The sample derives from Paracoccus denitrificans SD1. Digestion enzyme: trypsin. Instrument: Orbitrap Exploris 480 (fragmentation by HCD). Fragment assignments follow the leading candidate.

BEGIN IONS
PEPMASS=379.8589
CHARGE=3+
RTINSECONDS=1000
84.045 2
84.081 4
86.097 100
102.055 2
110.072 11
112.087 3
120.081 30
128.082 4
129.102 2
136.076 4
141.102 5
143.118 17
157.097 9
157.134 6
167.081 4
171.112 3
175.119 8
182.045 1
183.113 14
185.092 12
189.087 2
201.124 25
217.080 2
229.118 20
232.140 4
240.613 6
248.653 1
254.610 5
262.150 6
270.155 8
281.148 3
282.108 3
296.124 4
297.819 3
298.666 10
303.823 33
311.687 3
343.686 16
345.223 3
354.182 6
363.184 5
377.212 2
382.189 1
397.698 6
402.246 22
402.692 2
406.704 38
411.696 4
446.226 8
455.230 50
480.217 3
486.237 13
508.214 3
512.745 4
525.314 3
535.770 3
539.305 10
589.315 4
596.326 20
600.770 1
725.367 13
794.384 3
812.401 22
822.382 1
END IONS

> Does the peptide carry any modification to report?
No, there is none to report.

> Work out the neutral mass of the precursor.
1136.555 Da, where the mass equals 3 times (m/z − 1.00728).

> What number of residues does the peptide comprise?
The peptide has 11 residues.

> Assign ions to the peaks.
y1 = 175.12; y2 = 232.14; y3 = 345.22; y4 = 402.25; y5 = 539.31; y5^2 = 270.16; y6 = 596.33; y6^2 = 298.67; y7 = 725.37; y7^2 = 363.18; y8 = 812.40; y8^2 = 406.70; y9^2 = 455.23; y9^3 = 303.82; y10^2 = 512.75; b2 = 229.12; y7-H2O^2 = 354.18; y8-H2O = 794.38; y8-H2O^2 = 397.70; y9-H2O^2 = 446.23; a2 = 201.12; int(GL-CO) = 143.12; int(PS-CO) = 157.10; int(PS-H2O) = 167.08; int(GL) = 171.11; int(PS) = 185.09; int(SE-CO) = 189.09; int(SE) = 217.08; int(PSEGH) = 508.21; E-H2O immonium = 84.05; L/I immonium = 86.10; E immonium = 102.06; H immonium = 110.07; R-NH3 immonium = 112.09

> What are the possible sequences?
IDPSEGHGLGR (prob. 99%)